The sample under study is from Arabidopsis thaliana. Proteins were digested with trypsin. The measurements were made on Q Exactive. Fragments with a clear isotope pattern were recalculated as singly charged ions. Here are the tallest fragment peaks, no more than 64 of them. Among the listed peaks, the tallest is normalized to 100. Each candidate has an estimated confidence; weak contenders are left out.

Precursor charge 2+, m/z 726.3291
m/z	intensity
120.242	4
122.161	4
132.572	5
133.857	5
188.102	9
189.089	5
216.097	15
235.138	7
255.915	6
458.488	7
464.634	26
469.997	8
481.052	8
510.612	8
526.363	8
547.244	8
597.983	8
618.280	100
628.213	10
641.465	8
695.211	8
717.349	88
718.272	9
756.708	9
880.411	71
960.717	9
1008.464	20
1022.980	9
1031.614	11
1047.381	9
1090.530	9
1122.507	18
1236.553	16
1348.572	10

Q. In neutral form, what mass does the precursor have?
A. 1450.644 Da, obtained as 2 × (m/z − 1.00728).

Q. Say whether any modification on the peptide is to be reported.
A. No.

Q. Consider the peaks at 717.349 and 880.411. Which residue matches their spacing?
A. The distance between the peaks is 163.062, which fits the residue mass of tyrosine (Y), 163.063.

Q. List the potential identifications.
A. NTNNQYVAENER
Confidence in the match: very strong

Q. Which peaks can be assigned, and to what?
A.
618.280: y5
717.349: y6
880.411: y7
1008.464: y8
1122.507: y9
1236.553: y10
216.097: b2
718.272: b6-NH3
188.102: a2
547.244: y4

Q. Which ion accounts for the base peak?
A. Ion: y5. m/z: 618.280. Corresponds to the last 5 residues (AENER), charge 1+.

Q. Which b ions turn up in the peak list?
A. b2.

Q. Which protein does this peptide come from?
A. TMEM192 family protein (At5g20580, F4K5K3), residues 294 to 305; number of other genes with the same peptide: 1.